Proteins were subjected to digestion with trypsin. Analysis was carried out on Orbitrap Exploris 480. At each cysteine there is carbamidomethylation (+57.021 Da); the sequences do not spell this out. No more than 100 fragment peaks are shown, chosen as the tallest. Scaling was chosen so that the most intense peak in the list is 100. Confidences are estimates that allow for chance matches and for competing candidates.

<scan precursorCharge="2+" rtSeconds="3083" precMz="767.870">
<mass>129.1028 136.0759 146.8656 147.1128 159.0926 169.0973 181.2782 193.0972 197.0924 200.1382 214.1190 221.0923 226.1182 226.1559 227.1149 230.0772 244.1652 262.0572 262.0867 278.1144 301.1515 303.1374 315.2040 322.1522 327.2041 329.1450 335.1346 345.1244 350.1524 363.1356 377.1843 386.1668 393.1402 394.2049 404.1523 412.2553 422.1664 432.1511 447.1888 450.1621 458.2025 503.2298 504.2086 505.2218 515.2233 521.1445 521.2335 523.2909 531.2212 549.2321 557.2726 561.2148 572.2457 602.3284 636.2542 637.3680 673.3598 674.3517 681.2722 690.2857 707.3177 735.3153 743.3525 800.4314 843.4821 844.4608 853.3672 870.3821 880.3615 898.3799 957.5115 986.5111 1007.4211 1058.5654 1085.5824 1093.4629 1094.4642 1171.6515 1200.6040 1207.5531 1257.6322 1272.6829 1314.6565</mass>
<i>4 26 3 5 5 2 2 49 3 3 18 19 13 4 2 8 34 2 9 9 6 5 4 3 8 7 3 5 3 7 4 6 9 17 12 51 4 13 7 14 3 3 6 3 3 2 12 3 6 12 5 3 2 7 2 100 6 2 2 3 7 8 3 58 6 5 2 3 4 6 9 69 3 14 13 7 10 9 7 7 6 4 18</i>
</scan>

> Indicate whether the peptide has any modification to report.
Modifications to report: none.

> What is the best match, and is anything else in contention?
#1 GYGGDVWYPQPAPK (confidence 0.99)

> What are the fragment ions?
147.11 is y(1) +K | 244.17 is y(2) +P | 315.20 is y(3) +A | 412.26 is y(4) +P | 637.37 is y(6) +PQ | 800.43 is y(7) +Y | 986.51 is y(8) +W | 1085.58 is y(9) +V | 1200.60 is y(10) +D | 1257.63 is y(11) +G | 1314.66 is y(12) +G | 221.09 is b(2) +GY | 278.11 is b(3) +G | 335.13 is b(4) +G | 450.16 is b(5) +D | 549.23 is b(6) +V | 735.32 is b(7) +W | 898.38 is b(8) +Y | 129.10 is y(1)-H2O | 226.16 is y(2)-H2O | 523.29 is y(5)-NH3 | 432.15 is b(5)-H2O | 531.22 is b(6)-H2O | 880.36 is b(8)-H2O | 193.10 is a(2) | 422.17 is a(5) | 521.23 is a(6) | 707.32 is a(7) | 870.38 is a(8) | 169.10 is int(PA) | 226.12 is int(PQ) | 230.08 is int(GGD) | 329.15 is int(GGDV) | 350.15 is int(WY) | 393.14 is int(YGGD) | 458.20 is int(GDVW) | 136.08 is Y immonium | 159.09 is W immonium

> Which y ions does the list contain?
y1, y2, y3, y4, y6, y7, y8, y9, y10, y11 and y12.

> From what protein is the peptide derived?
Formate dehydrogenase (AO090701000046, Q2U9F8, Aspergillus oryzae), residues 274 to 287.

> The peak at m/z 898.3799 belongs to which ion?
m/z 898.3799 represents b(8), namely the first 8 residues (GYGGDVWY), charge 1+.